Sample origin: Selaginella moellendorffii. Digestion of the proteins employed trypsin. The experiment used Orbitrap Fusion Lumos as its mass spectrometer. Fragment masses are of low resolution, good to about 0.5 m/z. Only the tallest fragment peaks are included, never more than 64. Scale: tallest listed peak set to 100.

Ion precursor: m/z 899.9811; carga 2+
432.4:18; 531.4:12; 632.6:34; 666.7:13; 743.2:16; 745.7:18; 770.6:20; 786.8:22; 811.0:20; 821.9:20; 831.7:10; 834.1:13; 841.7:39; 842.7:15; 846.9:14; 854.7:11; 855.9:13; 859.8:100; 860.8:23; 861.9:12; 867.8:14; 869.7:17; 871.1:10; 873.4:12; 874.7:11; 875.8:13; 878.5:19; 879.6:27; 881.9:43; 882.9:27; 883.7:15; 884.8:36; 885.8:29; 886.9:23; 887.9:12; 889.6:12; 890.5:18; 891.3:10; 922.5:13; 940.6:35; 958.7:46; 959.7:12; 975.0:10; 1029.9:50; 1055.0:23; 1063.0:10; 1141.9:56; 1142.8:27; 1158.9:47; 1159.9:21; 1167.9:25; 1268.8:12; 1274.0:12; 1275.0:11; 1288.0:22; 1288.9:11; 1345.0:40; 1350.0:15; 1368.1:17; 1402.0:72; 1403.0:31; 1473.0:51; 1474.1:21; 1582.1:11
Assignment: GVAVAGGEEAVNLTVDVAK
Chance of being right: 99%
Close rivals: none
Modified residues: none
Chemical formula: C77H131N21O28
Error: +0.2 ppm
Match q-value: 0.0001
Annotated peaks: 432.4 y4; 531.4 y5; 632.6 y6; 745.7 y7; 859.8 y8; 958.7 y9; 1029.9 y10; 1158.9 y11; 1288.0 y12; 1345.0 y13; 1402.0 y14; 1473.0 y15; 786.8 y16++; 770.6 b9; 841.7 b10; 940.6 b11; 1167.9 b13; 1268.8 b14; 1368.1 b15; 1582.1 b17; 1141.9 y11-NH3; 1350.0 b15-H2O; 860.8 y8 M+1; 959.7 y9 M+1; 1142.8 y11-NH3 M+1; 1159.9 y11 M+1; 1288.9 y12 M+1; 1403.0 y14 M+1; 1474.1 y15 M+1